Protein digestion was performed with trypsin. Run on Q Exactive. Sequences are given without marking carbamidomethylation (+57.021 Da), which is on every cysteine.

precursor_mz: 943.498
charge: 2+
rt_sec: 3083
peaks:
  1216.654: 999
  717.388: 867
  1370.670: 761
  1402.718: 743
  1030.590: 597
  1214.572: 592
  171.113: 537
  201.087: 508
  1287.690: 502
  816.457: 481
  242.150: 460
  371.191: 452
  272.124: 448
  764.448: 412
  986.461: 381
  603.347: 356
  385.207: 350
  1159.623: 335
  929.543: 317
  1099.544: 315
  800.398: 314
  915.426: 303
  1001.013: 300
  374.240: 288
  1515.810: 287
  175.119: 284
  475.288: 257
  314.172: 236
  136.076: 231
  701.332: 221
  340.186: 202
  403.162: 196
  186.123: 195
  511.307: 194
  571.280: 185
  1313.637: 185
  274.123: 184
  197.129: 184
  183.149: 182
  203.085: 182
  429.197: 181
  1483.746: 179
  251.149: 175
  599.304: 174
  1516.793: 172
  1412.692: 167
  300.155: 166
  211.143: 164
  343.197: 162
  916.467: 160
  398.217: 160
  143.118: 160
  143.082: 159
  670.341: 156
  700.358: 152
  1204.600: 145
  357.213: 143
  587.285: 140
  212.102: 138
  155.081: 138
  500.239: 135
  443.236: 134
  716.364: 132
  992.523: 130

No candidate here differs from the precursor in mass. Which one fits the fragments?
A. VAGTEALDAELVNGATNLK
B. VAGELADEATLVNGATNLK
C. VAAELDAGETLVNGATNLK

VAAELDAGETLVNGATNLK, candidate C. Counting the matched b and y ions gives 7 for A, 8 for B and 17 for C.

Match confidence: near certain
Ions assigned: 374.240 = y3+, 475.288 = y4+, 603.347 = y6+, 717.388 = y7+, 816.457 = y8+, 929.543 = y9+, 1030.590 = y10+, 1159.623 = y11+, 1216.654 = y12+, 1287.690 = y13+, 1402.718 = y14+, 1515.810 = y15+, 171.113 = b2+, 242.150 = b3+, 371.191 = b4+, 599.304 = b6+, 670.341 = b7+, 357.213 = y3-NH3+, 700.358 = y7-NH3+, 143.118 = a2+, 343.197 = a4+, 143.082 = internal AA, 201.087 = internal AE, 272.124 = internal AAE, 300.155 = internal LDA, 314.172 = internal AEL, 385.207 = internal AAEL, 429.197 = internal AELD